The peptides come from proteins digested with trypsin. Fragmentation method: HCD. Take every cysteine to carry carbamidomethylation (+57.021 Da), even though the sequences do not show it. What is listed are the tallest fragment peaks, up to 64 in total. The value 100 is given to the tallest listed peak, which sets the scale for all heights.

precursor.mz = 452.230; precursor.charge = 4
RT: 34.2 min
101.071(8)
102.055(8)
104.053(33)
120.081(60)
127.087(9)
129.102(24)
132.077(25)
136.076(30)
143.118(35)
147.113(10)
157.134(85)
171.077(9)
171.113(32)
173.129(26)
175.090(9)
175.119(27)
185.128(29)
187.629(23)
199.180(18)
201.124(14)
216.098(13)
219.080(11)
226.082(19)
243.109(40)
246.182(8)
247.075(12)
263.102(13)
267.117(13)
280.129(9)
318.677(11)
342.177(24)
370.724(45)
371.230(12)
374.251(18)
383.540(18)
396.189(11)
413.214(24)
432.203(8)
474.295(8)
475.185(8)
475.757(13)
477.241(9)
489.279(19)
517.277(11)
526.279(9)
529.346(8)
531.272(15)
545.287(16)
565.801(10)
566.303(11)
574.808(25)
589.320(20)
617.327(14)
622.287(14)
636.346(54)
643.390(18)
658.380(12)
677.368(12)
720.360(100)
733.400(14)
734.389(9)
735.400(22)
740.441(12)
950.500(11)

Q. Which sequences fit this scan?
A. NQVAMNPTNTVFDAKR 0.99

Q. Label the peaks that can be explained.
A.
m/z 101.07: Imm-Q
m/z 104.05: Imm-M
m/z 120.08: Imm-F
m/z 175.12: y1+
m/z 187.63: y3++
m/z 226.08: b2-NH3+
m/z 243.11: b2+
m/z 318.68: y5++
m/z 342.18: b3+
m/z 374.25: y3+
m/z 383.54: y10+++
m/z 396.19: b4-NH3+
m/z 413.21: b4+
m/z 475.76: y8++
m/z 489.28: y4+
m/z 517.28: y9-H2O++
m/z 526.28: y9++
m/z 565.80: y10-H2O++
m/z 566.30: y10-H2O++ M+1
m/z 574.81: y10++
m/z 636.35: y5+
m/z 950.50: y8+